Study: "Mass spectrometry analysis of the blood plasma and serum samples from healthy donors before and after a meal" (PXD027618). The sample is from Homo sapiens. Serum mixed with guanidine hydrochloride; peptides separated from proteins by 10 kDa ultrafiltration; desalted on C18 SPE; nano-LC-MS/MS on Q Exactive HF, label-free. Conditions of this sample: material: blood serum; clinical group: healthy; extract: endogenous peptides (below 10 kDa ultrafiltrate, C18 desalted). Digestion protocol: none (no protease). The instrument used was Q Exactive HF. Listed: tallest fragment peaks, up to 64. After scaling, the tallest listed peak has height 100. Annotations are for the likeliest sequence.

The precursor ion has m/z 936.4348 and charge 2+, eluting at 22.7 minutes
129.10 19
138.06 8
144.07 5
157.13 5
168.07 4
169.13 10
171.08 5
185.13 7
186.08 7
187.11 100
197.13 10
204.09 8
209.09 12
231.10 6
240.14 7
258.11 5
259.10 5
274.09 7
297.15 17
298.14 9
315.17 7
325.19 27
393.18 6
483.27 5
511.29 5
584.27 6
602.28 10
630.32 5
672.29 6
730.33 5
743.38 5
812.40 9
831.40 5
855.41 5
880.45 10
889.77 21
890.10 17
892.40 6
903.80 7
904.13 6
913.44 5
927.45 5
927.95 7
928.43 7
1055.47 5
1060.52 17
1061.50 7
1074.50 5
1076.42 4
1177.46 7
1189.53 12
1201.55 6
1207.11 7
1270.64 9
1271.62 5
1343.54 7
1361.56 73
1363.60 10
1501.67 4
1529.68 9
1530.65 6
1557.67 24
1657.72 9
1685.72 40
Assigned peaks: 187.11 is y2 +PA; 315.17 is y3 +Q; 511.29 is y5 +PV; 185.13 is b2 +AL; 1074.50 is b10; 1189.53 is b11 +D; 1361.56 is b13 +GD; 1557.67 is b15 +PV; 297.15 is y3-H2O; 298.14 is y3-NH3; 892.40 is y17-NH3^2; 672.29 is b13-H2O^2; 157.13 is a2; 927.45 is prec-H2O^2; 325.19 is PVQ internal; 927.95 is prec-H2O^2+i
Peptide matches:
  ALTSEEAERSDGDPVQPA [0.90]
Formula: C76H122N22O33; Calculated monoisotopic mass: 1870.8545 Da; Precursor error: +0.3 ppm; Intensity explained: 44%; Taxon: Homo sapiens; Precursor neutral mass: 1870.855 Da; Order not shown by the fragments: A1-L2, T3-S10, G12-D13, P14-V15, P17-A18